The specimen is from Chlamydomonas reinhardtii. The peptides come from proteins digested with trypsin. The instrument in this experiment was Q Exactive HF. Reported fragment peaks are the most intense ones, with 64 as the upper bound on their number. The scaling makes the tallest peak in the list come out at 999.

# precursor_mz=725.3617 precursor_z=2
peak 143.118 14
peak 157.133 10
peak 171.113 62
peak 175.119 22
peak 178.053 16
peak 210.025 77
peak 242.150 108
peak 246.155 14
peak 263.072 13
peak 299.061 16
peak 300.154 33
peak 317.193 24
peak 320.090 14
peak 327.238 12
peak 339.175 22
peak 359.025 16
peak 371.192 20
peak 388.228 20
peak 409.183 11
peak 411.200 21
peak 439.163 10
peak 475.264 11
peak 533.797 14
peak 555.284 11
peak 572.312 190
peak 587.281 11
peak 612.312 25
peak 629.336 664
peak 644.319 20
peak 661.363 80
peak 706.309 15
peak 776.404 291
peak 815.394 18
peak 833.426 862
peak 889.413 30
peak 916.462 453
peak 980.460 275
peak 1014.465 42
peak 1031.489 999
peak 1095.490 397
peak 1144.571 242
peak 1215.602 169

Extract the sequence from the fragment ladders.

The neutral mass of the precursor (m/z 725.3617, 2+) is 1448.709 Da.

We read the y series from the C-terminus, starting from water plus a proton (19.018):
y1 175.119: +156.101 = R
y2 246.155: +71.036 = A
y3 317.193: +71.038 = A
y4 388.228: +71.035 = A
y5 475.264: +87.036 = S
y6 572.312: +97.048 = P
y7 629.336: +57.024 = G
y8 776.404: +147.068 = F
y9 833.426: +57.022 = G
y10 980.460: +147.034 = M(+15.99)
y11 1095.490: +115.030 = D
Remaining mass between the last y ion and MH+: 354.23 = a stretch that the mass alone does not identify

b ions, from the N-terminus, starting at a proton (1.007):
b2 171.113: +170.106 = a gap consistent with A + V, or G + L/I
b3 242.150: +71.037 = A

From b 242.150, y 1095.490 and the neutral mass: 113.08 = L/I

Partial sequence: <170.106>ALDM(ox)GFGPSAAAR. Each L may be isoleucine.

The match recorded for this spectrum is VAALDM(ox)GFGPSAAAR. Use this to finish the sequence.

VA weighs 170.106, for the gap of 170.106.
Whole peptide: calculated 1448.708 Da, measured 1448.709.

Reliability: 0.99
What each peak is:
a2: 143.118
b2: 171.113
y1: 175.119
b3: 242.150
y2: 246.155
int DM(ox): 263.072
int ALD: 300.154
y3: 317.193
int DM(ox)G: 320.090
int AALD: 371.192
y4: 388.228
y5: 475.264
y6-NH3: 555.284
y6: 572.312
y7-NH3: 612.312
y7: 629.336
y8: 776.404
y9: 833.426
y10-CH4SO: 916.462
y10: 980.460
y11-CH4SO: 1031.489
y11: 1095.490
y12-CH4SO: 1144.571